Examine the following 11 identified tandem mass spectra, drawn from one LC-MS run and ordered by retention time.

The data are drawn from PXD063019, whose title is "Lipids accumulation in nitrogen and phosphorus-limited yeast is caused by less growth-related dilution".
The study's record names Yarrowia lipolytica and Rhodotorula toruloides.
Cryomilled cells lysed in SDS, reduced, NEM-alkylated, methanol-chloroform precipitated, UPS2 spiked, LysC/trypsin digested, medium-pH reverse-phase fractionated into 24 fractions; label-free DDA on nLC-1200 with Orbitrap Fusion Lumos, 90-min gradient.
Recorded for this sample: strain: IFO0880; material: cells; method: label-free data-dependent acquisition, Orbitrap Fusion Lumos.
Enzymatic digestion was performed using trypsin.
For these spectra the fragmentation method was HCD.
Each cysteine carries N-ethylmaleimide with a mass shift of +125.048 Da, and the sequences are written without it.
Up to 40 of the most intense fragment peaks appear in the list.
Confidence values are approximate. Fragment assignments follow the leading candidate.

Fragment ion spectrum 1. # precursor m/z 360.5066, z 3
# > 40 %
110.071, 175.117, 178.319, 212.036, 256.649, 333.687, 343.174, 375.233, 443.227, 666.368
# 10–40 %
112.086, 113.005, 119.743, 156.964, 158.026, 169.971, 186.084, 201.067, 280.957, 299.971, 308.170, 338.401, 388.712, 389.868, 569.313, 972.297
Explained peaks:
| m/z | ion |
|---|---|
| 175.117 | y1 |
| 375.233 | y3 |
| 256.649 | y4 2+ |
| 569.313 | y5 |
| 666.368 | y6 |
| 333.687 | y6 2+ |
| 388.712 | y7-H2O 2+ |
| 201.067 | a1 |
| 308.170 | int. GHI |
| 110.071 | immonium H |
| 112.086 | immonium R-NH3 |
Interpretation: CGQPGHISR
Match confidence: 99%
Alternatives: -
Modified residues: only the fixed ones | Chemical formula: C44H70N16O14S | Monoisotopic mass: 1078.4978 Da | Intensity explained: 56% | Order not fixed by the main ion series: C1-Q3, I7-S8

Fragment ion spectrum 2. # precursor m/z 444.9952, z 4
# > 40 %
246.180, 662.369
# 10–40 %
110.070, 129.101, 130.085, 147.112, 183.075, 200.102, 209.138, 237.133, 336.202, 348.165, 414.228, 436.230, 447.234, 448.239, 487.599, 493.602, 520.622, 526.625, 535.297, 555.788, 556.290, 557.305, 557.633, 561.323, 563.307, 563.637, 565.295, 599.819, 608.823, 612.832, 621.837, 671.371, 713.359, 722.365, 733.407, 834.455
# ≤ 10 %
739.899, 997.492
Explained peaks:
| m/z | ion |
|---|---|
| 147.112 | y1 |
| 246.180 | y2 |
| 448.239 | y4 |
| 561.323 | y5 |
| 662.369 | y6 |
| 733.407 | y7 |
| 834.455 | y8 |
| 565.295 | y11 2+ |
| 621.837 | y12 2+ |
| 671.371 | y13 2+ |
| 739.899 | y14 2+ |
| 493.602 | y14 3+ |
| 526.625 | y15 3+ |
| 200.102 | b2 |
| 436.230 | b4 |
| 535.297 | b5 |
| 608.823 | b12 2+ |
| 129.101 | y1-H2O |
| 130.085 | y1-NH3 |
| 556.290 | y11-H2O 2+ |
| 612.832 | y12-H2O 2+ |
| 183.075 | b2-NH3 |
| 599.819 | b12-H2O 2+ |
| 209.138 | int. VH-CO |
| 237.133 | int. VH |
| 336.202 | int. VHV |
| 110.070 | immonium H |
Interpretation: AQVHVLTGHTATISDVK
Match confidence: 99%
Alternatives: -
Modified residues: none | Chemical formula: C77H129N23O25 | Monoisotopic mass: 1775.9530 Da | Intensity explained: 76% | Order not fixed by the main ion series: A1-Q2, T7-H9, S14-D15

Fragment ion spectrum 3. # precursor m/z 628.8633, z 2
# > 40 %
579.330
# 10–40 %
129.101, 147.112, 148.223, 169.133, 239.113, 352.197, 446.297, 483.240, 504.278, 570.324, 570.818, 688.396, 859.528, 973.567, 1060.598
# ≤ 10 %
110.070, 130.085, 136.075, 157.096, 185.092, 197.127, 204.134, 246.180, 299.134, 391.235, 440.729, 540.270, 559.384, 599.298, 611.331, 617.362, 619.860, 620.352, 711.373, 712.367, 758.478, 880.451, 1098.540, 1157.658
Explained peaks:
| m/z | ion |
|---|---|
| 147.112 | y1 |
| 246.180 | y2 |
| 446.297 | y4 |
| 559.384 | y5 |
| 758.478 | y7 |
| 859.528 | y8 |
| 973.567 | y9 |
| 1060.598 | y10 |
| 1157.658 | y11 |
| 579.330 | y11 2+ |
| 197.127 | b2 |
| 129.101 | y1-H2O |
| 130.085 | y1-NH3 |
| 570.324 | y11-H2O 2+ |
| 570.818 | y11-NH3 2+ |
| 880.451 | b9-H2O |
| 169.133 | a2 |
| 619.860 | p-H2O 2+ |
| 620.352 | p-NH3 2+ |
| 157.096 | int. PS-CO |
| 185.092 | int. PS |
| 299.134 | int. PSN |
Interpretation: VPSNTQAISLVK
Match confidence: 99%
Alternatives: -
Modified residues: none | Chemical formula: C55H97N15O18 | Monoisotopic mass: 1255.7136 Da | Intensity explained: 67% | Order not fixed by the main ion series: Q6-A7, S9-L10

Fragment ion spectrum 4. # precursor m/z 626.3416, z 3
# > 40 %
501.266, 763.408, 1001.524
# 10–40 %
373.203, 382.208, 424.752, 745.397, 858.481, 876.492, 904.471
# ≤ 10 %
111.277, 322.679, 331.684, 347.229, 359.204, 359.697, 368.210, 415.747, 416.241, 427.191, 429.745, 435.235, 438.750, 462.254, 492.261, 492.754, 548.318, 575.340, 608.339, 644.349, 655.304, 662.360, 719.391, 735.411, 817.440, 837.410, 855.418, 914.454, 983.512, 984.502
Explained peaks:
| m/z | ion |
|---|---|
| 347.229 | y3 |
| 462.254 | y4 |
| 575.340 | y5 |
| 817.440 | y7 |
| 904.471 | y8 |
| 1001.524 | y9 |
| 501.266 | y9 2+ |
| 435.235 | b4 |
| 548.318 | b5 |
| 662.360 | b6 |
| 331.684 | b6 2+ |
| 763.408 | b7 |
| 382.208 | b7 2+ |
| 876.492 | b8 |
| 438.750 | b8 2+ |
| 983.512 | y9-H2O |
| 984.502 | y9-NH3 |
| 492.261 | y9-H2O 2+ |
| 492.754 | y9-NH3 2+ |
| 644.349 | b6-H2O |
| 322.679 | b6-H2O 2+ |
| 745.397 | b7-H2O |
| 373.203 | b7-H2O 2+ |
| 858.481 | b8-H2O |
| 429.745 | b8-H2O 2+ |
| 735.411 | a7 |
| 427.191 | int. PSNQ |
| 655.304 | int. PSNQLD |
Interpretation: TPVHINTIPSNQLDTVK
Match confidence: 99%
Alternatives: -
Modified residues: none | Chemical formula: C82H137N23O27 | Monoisotopic mass: 1876.0054 Da | Intensity explained: 89% | Order not fixed by the main ion series: T1-H4, N11-Q12, T15-K17

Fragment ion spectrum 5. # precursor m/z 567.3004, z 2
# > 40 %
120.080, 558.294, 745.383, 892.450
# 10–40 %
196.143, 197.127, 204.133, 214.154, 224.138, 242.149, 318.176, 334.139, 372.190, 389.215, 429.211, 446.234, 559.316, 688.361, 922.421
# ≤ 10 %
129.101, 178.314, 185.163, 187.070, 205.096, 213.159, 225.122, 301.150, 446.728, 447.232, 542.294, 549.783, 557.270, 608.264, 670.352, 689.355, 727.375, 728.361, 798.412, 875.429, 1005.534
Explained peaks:
| m/z | ion |
|---|---|
| 204.133 | y2 |
| 318.176 | y3 |
| 559.316 | y6 |
| 892.450 | y9 |
| 446.728 | y9 2+ |
| 1005.534 | y10 |
| 242.149 | b2 |
| 389.215 | b3 |
| 446.234 | b4 |
| 688.361 | b6 |
| 745.383 | b7 |
| 129.101 | y1-H2O |
| 301.150 | y3-NH3 |
| 542.294 | y6-NH3 |
| 875.429 | y9-NH3 |
| 224.138 | b2-H2O |
| 225.122 | b2-NH3 |
| 372.190 | b3-NH3 |
| 429.211 | b4-NH3 |
| 557.270 | b5-H2O |
| 670.352 | b6-H2O |
| 727.375 | b7-H2O |
| 728.361 | b7-NH3 |
| 798.412 | b8-H2O |
| 214.154 | a2 |
| 558.294 | p-H2O 2+ |
| 187.070 | int. GE |
| 205.096 | int. FG |
| 334.139 | int. FGE |
| 120.080 | immonium F |
| 447.232 | y9 2+ M+1 |
Interpretation: QLFGELGANGK
Match confidence: 99%
Alternatives: -
Modified residues: none | Chemical formula: C50H80N14O16 | Monoisotopic mass: 1132.5877 Da | Intensity explained: 87% | Order not fixed by the main ion series: G10-K11

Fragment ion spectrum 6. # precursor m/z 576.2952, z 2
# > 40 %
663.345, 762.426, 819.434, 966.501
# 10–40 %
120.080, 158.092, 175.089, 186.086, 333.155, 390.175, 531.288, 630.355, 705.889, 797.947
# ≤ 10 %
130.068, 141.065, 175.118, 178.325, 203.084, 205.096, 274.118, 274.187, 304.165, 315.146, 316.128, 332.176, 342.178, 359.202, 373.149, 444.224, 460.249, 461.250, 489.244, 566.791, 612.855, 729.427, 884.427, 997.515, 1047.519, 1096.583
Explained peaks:
| m/z | ion |
|---|---|
| 175.118 | y1 |
| 274.187 | y2 |
| 663.345 | y5 |
| 332.176 | y5 2+ |
| 819.434 | y7 |
| 966.501 | y8 |
| 186.086 | b2 |
| 333.155 | b3 |
| 390.175 | b4 |
| 489.244 | b5 |
| 315.146 | b3-H2O |
| 316.128 | b3-NH3 |
| 373.149 | b4-NH3 |
| 158.092 | a2 |
| 461.250 | a5 |
| 205.096 | int. FG |
| 304.165 | int. FGV |
| 120.080 | immonium F |
Interpretation: NAFGVPYEVR
Match confidence: 99%
Alternatives: -
Modified residues: none | Chemical formula: C53H78N14O15 | Monoisotopic mass: 1150.5771 Da | Intensity explained: 64% | Order not fixed by the main ion series: N1-A2, P6-E8
Probably mixed in: MALADRPEIVVATPSR (3+, m/z 575.98): b2 203.084, y3 359.202, y4 460.249, y5 531.288, y6 630.355, y7 729.427, b8 884.427, b9 997.515, b10 1096.583

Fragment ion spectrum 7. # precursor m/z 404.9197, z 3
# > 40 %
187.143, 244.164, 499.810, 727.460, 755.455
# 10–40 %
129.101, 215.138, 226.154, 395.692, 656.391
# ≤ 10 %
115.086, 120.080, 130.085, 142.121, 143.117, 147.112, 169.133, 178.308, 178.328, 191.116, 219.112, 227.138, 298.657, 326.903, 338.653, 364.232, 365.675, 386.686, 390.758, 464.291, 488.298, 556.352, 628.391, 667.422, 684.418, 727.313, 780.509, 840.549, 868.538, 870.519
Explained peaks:
| m/z | ion |
|---|---|
| 147.112 | y1 |
| 244.164 | y2 |
| 667.422 | y6 |
| 780.509 | y7 |
| 390.758 | y7 2+ |
| 464.291 | y8 2+ |
| 499.810 | y9 2+ |
| 556.352 | y10 2+ |
| 215.138 | b2 |
| 870.519 | b8 |
| 129.101 | y1-H2O |
| 130.085 | y1-NH3 |
| 226.154 | y2-H2O |
| 227.138 | y2-NH3 |
| 684.418 | b6-H2O |
| 187.143 | a2 |
| 191.116 | int. AF-CO |
| 219.112 | int. AF |
| 488.298 | int. AFLR |
| 120.080 | immonium F |
Interpretation: TIAFLRPAVPK
Match confidence: 99%
Alternatives: -
Modified residues: none | Chemical formula: C58H97N15O13 | Monoisotopic mass: 1211.7390 Da | Intensity explained: 62% | Order not fixed by the main ion series: R6-A8

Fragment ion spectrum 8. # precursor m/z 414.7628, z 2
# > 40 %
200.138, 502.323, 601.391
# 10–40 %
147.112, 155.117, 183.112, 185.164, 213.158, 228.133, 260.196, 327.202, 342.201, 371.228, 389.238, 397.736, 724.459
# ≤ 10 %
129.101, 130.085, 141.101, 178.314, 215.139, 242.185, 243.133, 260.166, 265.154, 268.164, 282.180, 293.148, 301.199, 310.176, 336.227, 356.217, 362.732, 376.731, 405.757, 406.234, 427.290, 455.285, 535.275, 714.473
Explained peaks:
| m/z | ion |
|---|---|
| 147.112 | y1 |
| 260.196 | y2 |
| 389.238 | y3 |
| 502.323 | y4 |
| 601.391 | y5 |
| 301.199 | y5 2+ |
| 714.473 | y6 |
| 228.133 | b2 |
| 327.202 | b3 |
| 129.101 | y1-H2O |
| 130.085 | y1-NH3 |
| 242.185 | y2-H2O |
| 371.228 | y3-H2O |
| 310.176 | b3-NH3 |
| 200.138 | a2 |
| 405.757 | p-H2O 2+ |
| 185.164 | int. LV-CO |
| 213.158 | int. LV |
| 215.139 | int. IE-CO |
| 243.133 | int. IE |
| 342.201 | int. VIE |
| 356.217 | int. IEL |
| 455.285 | int. LVIE |
Interpretation: NLVIELK
Match confidence: 99%
Alternatives: -
Modified residues: none | Chemical formula: C38H69N9O11 | Monoisotopic mass: 827.5117 Da | Intensity explained: 79% | Order not fixed by the main ion series: none

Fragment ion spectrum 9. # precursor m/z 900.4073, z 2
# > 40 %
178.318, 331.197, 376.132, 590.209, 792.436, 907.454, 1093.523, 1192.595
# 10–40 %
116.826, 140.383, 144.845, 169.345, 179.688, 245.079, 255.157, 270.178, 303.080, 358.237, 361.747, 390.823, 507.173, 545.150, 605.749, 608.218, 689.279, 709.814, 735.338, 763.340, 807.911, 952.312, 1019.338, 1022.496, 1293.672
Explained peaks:
| m/z | ion |
|---|---|
| 331.197 | y3 |
| 792.436 | y7 |
| 907.454 | y8 |
| 1022.496 | y9 |
| 1093.523 | y10 |
| 1192.595 | y11 |
| 376.132 | b2 |
| 507.173 | b3 |
| 608.218 | b4 |
| 590.209 | b4-H2O |
| 689.279 | b5-H2O |
Interpretation: CFMTVADDPNLHPSK
Match confidence: 99%
Alternatives: -
Modified residues: only the fixed ones | Chemical formula: C78H118N20O25S2 | Monoisotopic mass: 1798.8018 Da | Intensity explained: 55% | Order not fixed by the main ion series: C1-F2, P9-H12, P13-K15

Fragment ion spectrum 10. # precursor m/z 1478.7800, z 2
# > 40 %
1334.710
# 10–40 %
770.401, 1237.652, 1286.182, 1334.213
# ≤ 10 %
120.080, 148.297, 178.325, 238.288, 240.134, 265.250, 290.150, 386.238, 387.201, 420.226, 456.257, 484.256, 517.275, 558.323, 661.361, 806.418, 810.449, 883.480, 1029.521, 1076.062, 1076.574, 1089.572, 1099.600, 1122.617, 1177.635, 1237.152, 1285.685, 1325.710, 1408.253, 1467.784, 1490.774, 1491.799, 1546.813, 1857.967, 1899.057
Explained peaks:
| m/z | ion |
|---|---|
| 386.238 | y4 |
| 558.323 | y6 |
| 770.401 | y8 |
| 883.480 | y9 |
| 1122.617 | y12 |
| 1490.774 | y16 |
| 1857.967 | y20 |
| 1076.062 | y23 2+ |
| 1237.152 | y26 2+ |
| 1285.685 | y27 2+ |
| 1334.213 | y28 2+ |
| 290.150 | b3 |
| 387.201 | b4 |
| 484.256 | b5 |
| 806.418 | b8 |
| 1099.600 | b11 |
| 1325.710 | y28-NH3 2+ |
| 1546.813 | b16-NH3 |
| 456.257 | a5 |
| 240.134 | int. PAA |
| 420.226 | int. PPPQ |
| 517.275 | int. PPPPQ |
| 120.080 | immonium F |
Interpretation: AAFPPPPQPPVPAAQPAAEPAALPDATPAAK
Match confidence: 90%
Alternatives: -
Modified residues: none | Chemical formula: C137H210N34O39 | Monoisotopic mass: 2955.5494 Da | Intensity explained: 35% | Order not fixed by the main ion series: A1-F3, P6-Q8, P9-V11, P12-Q15, P16-E19, P20-A22, P24-D25, A26-T27, P28-K31

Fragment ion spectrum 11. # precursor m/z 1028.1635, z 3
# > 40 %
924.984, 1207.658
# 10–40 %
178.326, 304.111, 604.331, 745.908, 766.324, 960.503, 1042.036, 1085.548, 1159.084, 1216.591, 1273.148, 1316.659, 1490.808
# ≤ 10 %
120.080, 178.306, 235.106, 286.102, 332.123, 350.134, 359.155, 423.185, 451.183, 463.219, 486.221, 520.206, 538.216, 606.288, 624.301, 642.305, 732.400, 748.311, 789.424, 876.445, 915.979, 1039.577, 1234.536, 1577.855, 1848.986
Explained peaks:
| m/z | ion |
|---|---|
| 732.400 | y6 |
| 1039.577 | y9 |
| 1207.658 | y11 |
| 604.331 | y11 2+ |
| 1490.808 | y14 |
| 745.908 | y14 2+ |
| 1577.855 | y15 |
| 789.424 | y15 2+ |
| 876.445 | y17 2+ |
| 1848.986 | y18 |
| 924.984 | y18 2+ |
| 960.503 | y19 2+ |
| 1042.036 | y20 2+ |
| 1085.548 | y21 2+ |
| 1159.084 | y22 2+ |
| 1216.591 | y23 2+ |
| 1273.148 | y24 2+ |
| 1316.659 | y25 2+ |
| 304.111 | b3 |
| 451.183 | b4 |
| 538.216 | b5 |
| 766.324 | b7 |
| 1234.536 | b11 |
| 915.979 | y18-H2O 2+ |
| 286.102 | b3-H2O |
| 520.206 | b5-H2O |
| 748.311 | b7-H2O |
| 423.185 | a4 |
| 235.106 | int. FS |
| 332.123 | int. SDF-H2O |
| 350.134 | int. SDF |
| 359.155 | int. PSSS |
| 463.219 | int. DFSL |
| 120.080 | immonium F |
Interpretation: TSDFSLDFSYAPSSSPSVPAGHLFSTHLK
Match confidence: 99%
Alternatives: -
Modified residues: none | Chemical formula: C140H204N34O45 | Monoisotopic mass: 3081.4720 Da | Intensity explained: 92% | Species: Rhodotorula toruloides | Order not fixed by the main ion series: T1-D3, P16-V18, P19-A20, G21-L23, F24-K29